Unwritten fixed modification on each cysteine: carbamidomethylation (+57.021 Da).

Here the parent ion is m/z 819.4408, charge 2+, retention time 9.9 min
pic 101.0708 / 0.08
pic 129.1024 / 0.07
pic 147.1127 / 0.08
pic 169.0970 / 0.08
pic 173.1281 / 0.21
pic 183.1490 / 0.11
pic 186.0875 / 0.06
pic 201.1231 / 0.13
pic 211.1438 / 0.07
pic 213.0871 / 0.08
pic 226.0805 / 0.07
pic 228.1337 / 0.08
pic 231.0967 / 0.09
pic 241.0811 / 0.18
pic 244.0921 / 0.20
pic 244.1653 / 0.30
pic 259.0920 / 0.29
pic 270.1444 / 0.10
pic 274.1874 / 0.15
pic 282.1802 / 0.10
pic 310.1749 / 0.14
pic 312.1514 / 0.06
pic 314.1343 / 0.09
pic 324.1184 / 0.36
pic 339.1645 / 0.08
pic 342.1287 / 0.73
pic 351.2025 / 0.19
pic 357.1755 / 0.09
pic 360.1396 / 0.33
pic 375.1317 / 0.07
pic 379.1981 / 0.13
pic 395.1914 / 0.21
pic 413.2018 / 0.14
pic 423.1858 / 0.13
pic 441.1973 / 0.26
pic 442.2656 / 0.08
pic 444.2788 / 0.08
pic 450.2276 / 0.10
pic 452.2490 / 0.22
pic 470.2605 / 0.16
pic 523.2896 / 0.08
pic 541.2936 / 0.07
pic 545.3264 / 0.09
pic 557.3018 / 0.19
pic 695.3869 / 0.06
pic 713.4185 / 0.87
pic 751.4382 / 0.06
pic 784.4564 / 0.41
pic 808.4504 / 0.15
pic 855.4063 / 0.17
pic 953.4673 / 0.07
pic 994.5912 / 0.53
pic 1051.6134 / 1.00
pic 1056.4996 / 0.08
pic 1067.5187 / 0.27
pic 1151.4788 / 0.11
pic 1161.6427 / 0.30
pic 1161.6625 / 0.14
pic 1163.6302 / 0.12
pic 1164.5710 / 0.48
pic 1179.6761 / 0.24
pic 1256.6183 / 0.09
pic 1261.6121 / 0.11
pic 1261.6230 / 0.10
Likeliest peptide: EETVQGPIAPATSLPK - 0.99
Modifications: none; Chemical formula: C72H120N18O25; Share of listed intensity explained: 58%; Bond coverage: 11 of 15; Observed mass: 1636.867 Da
Ions assigned:
pic 101.0708 / 0.08 <immonium Q>
pic 129.1024 / 0.07 <y1-H2O>
pic 147.1127 / 0.08 <y1>
pic 169.0970 / 0.08 <int. AP>
pic 173.1281 / 0.21 <int. TV-CO>
pic 183.1490 / 0.11 <int. PI-CO>
pic 186.0875 / 0.06 <int. QG>
pic 201.1231 / 0.13 <int. TV>
pic 211.1438 / 0.07 <int. PI>
pic 213.0871 / 0.08 <?>
pic 226.0805 / 0.07 <?>
pic 228.1337 / 0.08 <int. VQ>
pic 231.0967 / 0.09 <a2>
pic 241.0811 / 0.18 <b2-H2O>
pic 244.0921 / 0.20 <?>
pic 244.1653 / 0.30 <y2>
pic 259.0920 / 0.29 <b2>
pic 270.1444 / 0.10 <int. PAT>
pic 274.1874 / 0.15 <?>
pic 282.1802 / 0.10 <int. PIA>
pic 310.1749 / 0.14 <?>
pic 312.1514 / 0.06 <?>
pic 314.1343 / 0.09 <?>
pic 324.1184 / 0.36 <?>
pic 339.1645 / 0.08 <?>
pic 342.1287 / 0.73 <b3-H2O>
pic 351.2025 / 0.19 <?>
pic 357.1755 / 0.09 <int. PATS>
pic 360.1396 / 0.33 <b3>
pic 375.1317 / 0.07 <?>
pic 379.1981 / 0.13 <?>
pic 395.1914 / 0.21 <?>
pic 413.2018 / 0.14 <?>
pic 423.1858 / 0.13 <?>
pic 441.1973 / 0.26 <b4-H2O>
pic 442.2656 / 0.08 <?>
pic 444.2788 / 0.08 <y4>
pic 450.2276 / 0.10 <?>
pic 452.2490 / 0.22 <?>
pic 470.2605 / 0.16 <int. PATSL>
pic 523.2896 / 0.08 <?>
pic 541.2936 / 0.07 <?>
pic 545.3264 / 0.09 <y5>
pic 557.3018 / 0.19 <?>
pic 695.3869 / 0.06 <?>
pic 713.4185 / 0.87 <y7>
pic 751.4382 / 0.06 <?>
pic 784.4564 / 0.41 <y8>
pic 808.4504 / 0.15 <?>
pic 855.4063 / 0.17 <?>
pic 953.4673 / 0.07 <?>
pic 994.5912 / 0.53 <y10>
pic 1051.6134 / 1.00 <y11>
pic 1056.4996 / 0.08 <?>
pic 1067.5187 / 0.27 <?>
pic 1151.4788 / 0.11 <?>
pic 1161.6427 / 0.30 <?>
pic 1161.6625 / 0.14 <y12-H2O>
pic 1163.6302 / 0.12 <?>
pic 1164.5710 / 0.48 <?>
pic 1179.6761 / 0.24 <y12>
pic 1256.6183 / 0.09 <?>
pic 1261.6121 / 0.11 <?>
pic 1261.6230 / 0.10 <?>

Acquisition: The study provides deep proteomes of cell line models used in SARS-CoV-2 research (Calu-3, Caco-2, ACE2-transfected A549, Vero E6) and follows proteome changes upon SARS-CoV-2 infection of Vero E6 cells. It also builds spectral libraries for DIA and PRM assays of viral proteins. enzyme=trypsin. The peptides were measured on Orbitrap Fusion Lumos.